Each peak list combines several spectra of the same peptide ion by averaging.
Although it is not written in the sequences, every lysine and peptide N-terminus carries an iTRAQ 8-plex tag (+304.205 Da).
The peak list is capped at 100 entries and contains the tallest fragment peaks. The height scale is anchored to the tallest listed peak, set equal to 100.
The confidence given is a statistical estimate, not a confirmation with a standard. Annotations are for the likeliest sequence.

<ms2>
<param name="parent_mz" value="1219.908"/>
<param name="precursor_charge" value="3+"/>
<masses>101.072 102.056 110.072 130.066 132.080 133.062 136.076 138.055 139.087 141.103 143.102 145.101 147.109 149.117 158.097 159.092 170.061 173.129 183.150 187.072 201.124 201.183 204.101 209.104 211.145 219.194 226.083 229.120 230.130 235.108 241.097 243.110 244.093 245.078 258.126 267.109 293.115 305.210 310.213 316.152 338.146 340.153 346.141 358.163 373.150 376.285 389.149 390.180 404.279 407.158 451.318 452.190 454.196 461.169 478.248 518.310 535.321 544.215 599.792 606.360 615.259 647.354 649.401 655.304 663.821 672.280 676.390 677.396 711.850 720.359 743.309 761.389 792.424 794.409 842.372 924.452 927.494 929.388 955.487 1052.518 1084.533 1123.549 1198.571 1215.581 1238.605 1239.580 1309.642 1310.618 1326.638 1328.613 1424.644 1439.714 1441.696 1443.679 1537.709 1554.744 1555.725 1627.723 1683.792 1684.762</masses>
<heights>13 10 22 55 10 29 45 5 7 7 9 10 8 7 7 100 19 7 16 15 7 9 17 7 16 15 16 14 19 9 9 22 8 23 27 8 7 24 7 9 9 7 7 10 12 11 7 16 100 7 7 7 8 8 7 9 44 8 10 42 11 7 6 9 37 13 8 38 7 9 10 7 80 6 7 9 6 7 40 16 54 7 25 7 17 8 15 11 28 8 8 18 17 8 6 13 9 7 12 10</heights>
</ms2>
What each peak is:
y1	133.062
y2	204.101
y3	390.180
y12	1441.696
b1	404.279
b2	535.321
b3	606.360
b4	677.396
b5	792.424
b6	955.487
b7	1084.533
b8	1198.571
b9	1326.638
b10	1439.714
b11	1554.744
b12	1683.792
y2-NH3	187.072
y3-NH3	373.150
y11-H2O²⁺	663.821
y12-NH3	1424.644
b11-NH3	1537.709
a1	376.285
a4	649.401
a6	927.494
SL-CO internal	173.129
PI-CO internal	183.150
SL internal	201.124
AH internal	209.104
PI internal	211.145
EN-H2O internal	226.083
LD internal	229.120
WA-CO internal	230.130
FS internal	235.108
NQ internal	243.110
EN internal	244.093
DE internal	245.078
WA internal	258.126
HE internal	267.109
YE internal	293.115
PIV internal	310.213
SLD internal	316.152
AHE internal	338.146
LDE-H2O internal	340.153
LDE internal	358.163
MAAD internal	389.149
YEN internal	407.158
AHEN internal	452.190
PIVAH internal	518.310
HENY internal	544.215
PIVAHE internal	647.354
Q immonium	101.072
E immonium	102.056
H immonium	110.072
Y immonium	136.076
W immonium	159.092
whole tag	305.210
b11 M+1	1555.725
Best candidate: VMAADYENQLDEFSLDAPIVAHENYQWAN
Posterior probability: 0.99
Modified residues: only the fixed ones
Matched intensity: 73%
Species: Escherichia coli
Residues the ladder does not order: F13-A17, P18-Q26

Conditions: Organism(s): Escherichia coli. Fragmented using HCD.